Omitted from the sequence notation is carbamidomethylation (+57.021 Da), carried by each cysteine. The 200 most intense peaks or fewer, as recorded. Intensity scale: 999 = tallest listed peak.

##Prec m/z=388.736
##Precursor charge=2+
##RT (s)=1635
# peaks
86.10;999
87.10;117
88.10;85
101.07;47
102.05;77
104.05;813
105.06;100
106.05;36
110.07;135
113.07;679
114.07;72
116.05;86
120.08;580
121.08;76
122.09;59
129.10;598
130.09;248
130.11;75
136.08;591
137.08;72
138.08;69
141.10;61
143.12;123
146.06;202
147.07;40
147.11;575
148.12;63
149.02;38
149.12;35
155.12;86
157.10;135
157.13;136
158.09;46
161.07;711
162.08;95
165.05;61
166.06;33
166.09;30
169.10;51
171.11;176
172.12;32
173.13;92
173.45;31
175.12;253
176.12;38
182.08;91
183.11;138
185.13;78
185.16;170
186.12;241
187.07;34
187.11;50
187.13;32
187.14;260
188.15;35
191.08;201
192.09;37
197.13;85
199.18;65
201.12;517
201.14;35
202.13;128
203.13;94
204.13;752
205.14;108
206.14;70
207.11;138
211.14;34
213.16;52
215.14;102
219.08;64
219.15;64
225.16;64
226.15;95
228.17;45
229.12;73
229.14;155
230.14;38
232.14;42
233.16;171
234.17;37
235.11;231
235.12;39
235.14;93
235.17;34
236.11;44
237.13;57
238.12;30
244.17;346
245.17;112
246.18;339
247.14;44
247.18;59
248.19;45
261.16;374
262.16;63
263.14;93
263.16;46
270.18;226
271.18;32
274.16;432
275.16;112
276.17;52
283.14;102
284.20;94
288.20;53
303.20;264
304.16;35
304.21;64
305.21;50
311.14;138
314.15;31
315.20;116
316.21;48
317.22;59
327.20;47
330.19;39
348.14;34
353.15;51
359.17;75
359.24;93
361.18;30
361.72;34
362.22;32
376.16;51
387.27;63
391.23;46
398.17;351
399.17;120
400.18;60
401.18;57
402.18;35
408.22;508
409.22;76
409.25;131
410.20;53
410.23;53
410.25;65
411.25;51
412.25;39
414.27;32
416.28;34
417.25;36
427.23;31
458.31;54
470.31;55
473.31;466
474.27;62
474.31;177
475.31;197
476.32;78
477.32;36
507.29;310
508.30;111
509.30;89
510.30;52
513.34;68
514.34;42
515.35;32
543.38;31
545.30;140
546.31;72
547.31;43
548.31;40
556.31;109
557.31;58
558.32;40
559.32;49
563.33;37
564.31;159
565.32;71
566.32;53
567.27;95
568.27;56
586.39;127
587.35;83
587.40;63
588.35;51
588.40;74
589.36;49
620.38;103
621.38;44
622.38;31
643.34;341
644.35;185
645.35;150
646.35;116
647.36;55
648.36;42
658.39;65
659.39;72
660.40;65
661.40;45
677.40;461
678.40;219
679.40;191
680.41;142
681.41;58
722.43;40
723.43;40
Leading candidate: VGIVFGGK
Confidence: 99%
Modifications: none
Explained intensity: 30%
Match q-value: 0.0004
Taxon: Escherichia coli
Stretches of unproven order: none
Peak identities:
* 86.10 = imm L/I
* 204.13 = y2
* 129.10 = a2
* 120.08 = imm F
* 147.11 = y1
* 408.22 = y4
* 677.40 = y7
* 261.16 = y3
* 507.29 = y5
* 130.09 = y1-NH3
* 186.12 = y2-H2O
* 270.18 = b3
* 678.40 = y7 isotope
* 679.40 = y7 2nd isotope
* 680.41 = y7 3rd isotope
* 157.10 = b2
* 87.10 = imm L/I isotope
* 508.30 = y5 isotope
* 205.14 = y2 isotope
* 620.38 = y6
* 121.08 = imm F isotope
* 409.22 = y4 isotope
* 130.11 = a2 isotope
* 148.12 = y1 isotope
* 262.16 = y3 isotope
* 187.11 = y2-NH3
* 621.38 = y6 isotope
* 417.25 = internal GIVF
* 304.16 = internal VFG
* 271.18 = b3 isotope
* 187.13 = y2-H2O isotope
* 622.38 = y6 2nd isotope
* 361.18 = internal VFGG

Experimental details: This sample is of Escherichia coli origin. The enzyme used for digestion was trypsin. Recorded with HCD fragmentation (instrument: Orbitrap Fusion).